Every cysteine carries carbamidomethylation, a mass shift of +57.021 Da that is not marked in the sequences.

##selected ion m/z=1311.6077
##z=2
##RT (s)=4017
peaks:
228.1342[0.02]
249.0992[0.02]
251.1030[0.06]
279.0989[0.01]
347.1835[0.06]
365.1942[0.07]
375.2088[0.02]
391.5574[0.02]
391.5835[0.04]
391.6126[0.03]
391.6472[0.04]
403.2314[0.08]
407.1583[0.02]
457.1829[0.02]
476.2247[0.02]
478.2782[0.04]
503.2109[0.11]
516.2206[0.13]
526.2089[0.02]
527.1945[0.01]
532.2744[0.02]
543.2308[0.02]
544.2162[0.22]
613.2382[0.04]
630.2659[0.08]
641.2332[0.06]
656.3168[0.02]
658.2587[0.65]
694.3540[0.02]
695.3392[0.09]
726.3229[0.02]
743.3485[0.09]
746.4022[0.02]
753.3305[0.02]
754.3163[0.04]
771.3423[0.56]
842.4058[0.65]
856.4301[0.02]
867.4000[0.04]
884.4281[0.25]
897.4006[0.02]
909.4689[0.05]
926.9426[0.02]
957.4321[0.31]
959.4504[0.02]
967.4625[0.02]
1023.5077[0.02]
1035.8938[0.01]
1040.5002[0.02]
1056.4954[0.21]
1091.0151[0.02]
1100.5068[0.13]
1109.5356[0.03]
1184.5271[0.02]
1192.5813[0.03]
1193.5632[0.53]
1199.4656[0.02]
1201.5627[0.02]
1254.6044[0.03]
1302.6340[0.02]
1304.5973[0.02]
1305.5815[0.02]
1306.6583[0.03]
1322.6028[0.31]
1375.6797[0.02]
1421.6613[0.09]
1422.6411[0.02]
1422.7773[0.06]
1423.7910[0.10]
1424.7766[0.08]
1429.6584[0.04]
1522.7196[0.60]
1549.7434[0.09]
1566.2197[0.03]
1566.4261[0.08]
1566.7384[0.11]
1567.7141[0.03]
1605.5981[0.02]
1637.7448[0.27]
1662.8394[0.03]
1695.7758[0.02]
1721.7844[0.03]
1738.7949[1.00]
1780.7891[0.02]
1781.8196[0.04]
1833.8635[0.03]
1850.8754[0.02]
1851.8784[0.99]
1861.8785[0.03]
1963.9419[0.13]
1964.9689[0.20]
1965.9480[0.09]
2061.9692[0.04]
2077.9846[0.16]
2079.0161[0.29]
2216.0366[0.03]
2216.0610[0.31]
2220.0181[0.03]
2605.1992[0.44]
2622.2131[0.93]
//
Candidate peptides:
#1 DYQHNIITDTVEHVDFYEVER: very strong
Mods: none
Chemical formula: C116H168N30O40
Monoisotopic mass: 2621.2034 Da
Precursor error: -1.0 ppm
Share of listed intensity explained: 80%
Bond coverage: 17 of 20
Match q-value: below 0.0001
Source protein: Large ribosomal subunit protein bL25 (rplY, A0A0B7GS07)
Protein positions: 78-98
Assigned peaks: NI internal (228.13), a2 (251.10), b2 (279.10), HNI internal (365.19), y3 (403.23), b3 (407.16), HNII internal (478.28), a4 (516.22), b4-H2O (526.21), b4-NH3 (527.19), y4 (532.27), YQHN internal (543.23), b4 (544.22), a5 (630.27), b5-NH3 (641.23), b5 (658.26), y5 (695.34), a6 (743.35), b6-H2O (753.33), b6-NH3 (754.32), b6 (771.34), y6 (842.41), a7 (856.43), b7-NH3 (867.40), b7 (884.43), y7 (957.43), b8-H2O (967.46), y8 (1056.50), b9 (1100.51), b10-NH3 (1184.53), y9 (1193.56), b10 (1201.56), y10-H2O (1304.60), y10-NH3 (1305.58), y10 (1322.60), y11 (1421.66), b12 (1429.66), y12 (1522.72), b13 (1566.74), y13 (1637.74), y14-NH3 (1721.78), y14 (1738.79), y15-H2O (1833.86), y15 (1851.88), y16 (1964.97), y17-NH3 (2061.97), y17 (2079.02), y18 (2216.06), b18 (2220.02), precursor (2622.21)

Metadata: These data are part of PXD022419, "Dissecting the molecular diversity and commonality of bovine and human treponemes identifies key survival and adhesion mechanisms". Sample details: organism: Treponema phagedenis; material: cell pellet. Proteolysis was carried out with trypsin. Note that the instrument was Q Exactive.